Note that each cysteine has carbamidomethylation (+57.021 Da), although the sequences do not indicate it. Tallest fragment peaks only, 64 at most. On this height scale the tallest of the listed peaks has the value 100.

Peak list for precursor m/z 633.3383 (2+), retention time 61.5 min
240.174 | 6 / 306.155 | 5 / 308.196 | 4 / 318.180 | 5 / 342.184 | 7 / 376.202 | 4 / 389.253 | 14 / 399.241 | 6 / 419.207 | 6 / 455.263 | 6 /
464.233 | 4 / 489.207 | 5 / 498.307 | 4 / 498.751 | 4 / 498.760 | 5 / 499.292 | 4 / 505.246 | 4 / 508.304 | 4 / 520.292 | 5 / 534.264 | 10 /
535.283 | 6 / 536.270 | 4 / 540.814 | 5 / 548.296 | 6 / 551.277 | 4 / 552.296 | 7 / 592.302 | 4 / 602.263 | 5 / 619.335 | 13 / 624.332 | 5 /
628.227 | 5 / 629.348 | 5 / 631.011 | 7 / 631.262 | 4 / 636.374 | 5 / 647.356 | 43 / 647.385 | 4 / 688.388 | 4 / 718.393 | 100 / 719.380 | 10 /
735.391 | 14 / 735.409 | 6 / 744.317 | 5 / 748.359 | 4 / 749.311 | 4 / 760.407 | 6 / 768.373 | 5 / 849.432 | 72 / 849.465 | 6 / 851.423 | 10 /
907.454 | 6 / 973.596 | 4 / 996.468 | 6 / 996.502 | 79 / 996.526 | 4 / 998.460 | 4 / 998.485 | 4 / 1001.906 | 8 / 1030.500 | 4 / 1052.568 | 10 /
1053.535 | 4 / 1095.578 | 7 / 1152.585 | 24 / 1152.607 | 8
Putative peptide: IGVFMALEVMR - 99%
Modifications: none
Chemical formula: C57H96N14O14S2
Calculated monoisotopic mass: 1264.6672 Da
Share of listed intensity explained: 57%
Bond coverage: 8 of 10
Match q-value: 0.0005
From protein: Tetrahedral aminopeptidase (NEF87_002436, A0ABY6HRL5)
Protein positions: 201-211
Taxon: Candidatus Lokiarchaeum
Annotated peaks:
306.155: y2
399.241: b4-H2O
498.751: y8 2+
534.264: y4
548.296: b5
619.335: b6
624.332: parent-H2O 2+
629.348: y5-H2O
647.356: y5
718.393: y6
849.432: y7
996.502: y8
1095.578: y9
1152.585: y10

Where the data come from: In terms of species, the sample is from Candidatus Lokiarchaeum ossiferum. The sample: material: formaldehyde-crosslinked cell lysate; treatment: IgG beads (control); extract: immunoprecipitation, on-bead digest. The enzyme used for digestion was trypsin. Acquisition was done on timsTOF HT.